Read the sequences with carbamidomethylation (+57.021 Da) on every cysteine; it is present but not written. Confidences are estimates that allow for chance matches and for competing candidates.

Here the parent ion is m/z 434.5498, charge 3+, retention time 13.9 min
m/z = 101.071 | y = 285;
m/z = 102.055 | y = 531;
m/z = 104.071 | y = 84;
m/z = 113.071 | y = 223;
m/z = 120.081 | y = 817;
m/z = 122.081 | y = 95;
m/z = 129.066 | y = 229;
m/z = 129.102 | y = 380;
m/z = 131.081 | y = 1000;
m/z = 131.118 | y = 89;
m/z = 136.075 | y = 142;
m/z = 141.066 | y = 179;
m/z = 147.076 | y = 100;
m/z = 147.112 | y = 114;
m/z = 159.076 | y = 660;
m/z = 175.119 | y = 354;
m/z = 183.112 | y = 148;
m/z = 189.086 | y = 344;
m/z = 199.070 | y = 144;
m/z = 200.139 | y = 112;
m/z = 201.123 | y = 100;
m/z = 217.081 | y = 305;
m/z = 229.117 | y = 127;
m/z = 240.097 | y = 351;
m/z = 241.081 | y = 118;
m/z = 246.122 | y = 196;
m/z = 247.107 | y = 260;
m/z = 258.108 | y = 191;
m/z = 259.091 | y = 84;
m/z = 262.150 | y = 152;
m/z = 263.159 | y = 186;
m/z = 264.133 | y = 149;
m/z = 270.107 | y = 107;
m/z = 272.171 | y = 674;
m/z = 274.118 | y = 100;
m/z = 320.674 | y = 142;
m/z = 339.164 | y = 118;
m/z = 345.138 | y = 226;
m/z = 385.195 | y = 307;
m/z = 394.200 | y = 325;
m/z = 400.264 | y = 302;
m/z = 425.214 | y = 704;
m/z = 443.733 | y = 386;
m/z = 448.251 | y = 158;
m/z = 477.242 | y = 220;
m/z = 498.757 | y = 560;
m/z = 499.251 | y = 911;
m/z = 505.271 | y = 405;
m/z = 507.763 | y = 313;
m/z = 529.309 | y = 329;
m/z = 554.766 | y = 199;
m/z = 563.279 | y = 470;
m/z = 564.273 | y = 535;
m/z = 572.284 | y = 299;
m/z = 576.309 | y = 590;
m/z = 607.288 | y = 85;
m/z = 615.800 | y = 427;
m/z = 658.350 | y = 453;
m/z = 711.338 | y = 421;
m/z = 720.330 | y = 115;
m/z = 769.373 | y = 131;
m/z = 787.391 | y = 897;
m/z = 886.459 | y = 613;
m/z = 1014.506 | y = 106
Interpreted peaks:
y1 +R	175.119
y2 +P	272.171
y3 +K	400.264
y4 +E	529.309
y5 +E	658.350
y6 +E	787.391
y6(2+)	394.200
y7 +V	886.459
y7(2+)	443.733
y8(2+) +Q	507.763
y9(2+) +E	572.284
y10(2+) +S	615.800
b2 +AS	159.076
y5-H2O(2+)	320.674
y6-H2O(2+)	385.195
y8-H2O(2+)	498.757
y8-NH3(2+)	499.251
y9-H2O(2+)	563.279
y10-NH3(2+)	607.288
b2-H2O	141.066
b3-H2O	270.107
a2	131.081
SE-CO internal	189.086
SE-H2O internal	199.070
VE-CO internal	201.123
SE internal	217.081
VE internal	229.117
EQ-H2O internal	240.097
EE-H2O internal	241.081
EQ internal	258.108
EE internal	259.091
SEQ internal	345.138
imm. Q	101.071
imm. E	102.055
Top candidate: ASEQVEEEKPR
Confidence: 99%
Mods: none
Elemental formula: C53H88N16O22
Calculated mass: 1300.6259 Da
Error: +1.3 ppm
Bond coverage: 10 of 10
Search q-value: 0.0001
Measured neutral mass: 1300.628 Da
Stretches of unproven order: none

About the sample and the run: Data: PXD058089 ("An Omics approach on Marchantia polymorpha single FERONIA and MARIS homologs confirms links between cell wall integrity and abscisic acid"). Material from Marchantia polymorpha was analysed. The sample: run type: fraction series; material: thallus with rhizoids; pooled conditions: Tak-1, Tak-2, Mpfer-1, Mpmri-1; extract: strong cation exchange fractionation; fraction: SCX fraction 6. For digestion, trypsin was used. Peptides were fragmented with HCD and the spectra were recorded on Q Exactive Plus.